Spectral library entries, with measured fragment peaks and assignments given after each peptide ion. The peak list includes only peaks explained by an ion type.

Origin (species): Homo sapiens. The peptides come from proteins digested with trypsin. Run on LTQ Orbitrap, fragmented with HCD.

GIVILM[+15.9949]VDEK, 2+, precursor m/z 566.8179
962.5357 | 32 = y8+
898.5283 | 32 = y8-CH4SO+
863.4647 | 64 = y7+
799.4595 | 23 = y7-CH4SO+
750.3733 | 100 = y6+
686.3740 | 34 = y6-CH4SO+
637.2851 | 32 = y5+
490.2534 | 15 = y4+
270.1829 | 72 = b3+
171.1132 | 45 = b2+
147.1132 | 13 = y1+
143.1183 | 82 = a2+
129.1029 | 26 = y1-H2O+
Conf.: very high

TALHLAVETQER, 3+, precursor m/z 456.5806
945.5051 | 32 = y8+
927.4949 | 13 = y8-H2O+
832.4225 | 41 = y7+
814.4142 | 15 = y7-H2O+
761.3831 | 26 = y6+
706.4293 | 16 = b7+
662.3153 | 76 = y5+
644.3049 | 43 = y5-H2O+
607.3609 | 80 = b6+
579.3632 | 9 = a6+
541.7845 | 10 = y9++
536.3225 | 31 = b5+
533.2718 | 100 = y4+
518.3123 | 11 = b5-H2O+
515.2635 | 7 = y4-H2O+
508.3252 | 7 = a5+
435.2755 | 18 = int ALHL
432.2245 | 37 = y3+
423.2381 | 33 = b4+
415.1974 | 16 = y3-NH3+
405.2274 | 7 = b4-H2O+
395.2428 | 10 = a4+
364.2375 | 16 = int LHL
359.1571 | 6 = int ETQ
322.1891 | 37 = int ALH
304.1660 | 20 = y2+
295.1777 | 6 = b6-H2O++
287.1374 | 5 = y2-NH3+
286.1519 | 5 = y2-H2O+
268.6640 | 8 = b5++
267.1405 | 6 = y4++
251.1516 | 45 = int LH
230.1160 | 8 = int TQ
223.1565 | 16 = int LH-CO
212.1051 | 7 = int TQ-H2O
175.1198 | 42 = y1+
173.0931 | 18 = b2+
145.0978 | 54 = a2+
129.1128 | 4 = Imm-R
110.0718 | 37 = Imm-H
Conf.: very high

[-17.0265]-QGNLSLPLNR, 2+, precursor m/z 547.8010
699.4191 | 48 = y6+
612.3863 | 25 = y5+
499.3021 | 100 = y4+
483.2264 | 12 = b5+
465.2127 | 29 = b5-H2O+
396.1916 | 10 = b4+
368.1941 | 19 = a4+
283.1051 | 55 = b3+
211.1443 | 5 = int LP
175.1192 | 14 = y1+
Conf.: very high

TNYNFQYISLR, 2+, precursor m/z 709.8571
1203.6229 | 79 = y9+
1040.5575 | 100 = y8+
926.5109 | 78 = y7+
779.4510 | 50 = y6+
216.0997 | 87 = b2+
175.1185 | 45 = y1+
136.0770 | 57 = Imm-Y
120.0810 | 37 = Imm-F
Conf.: very high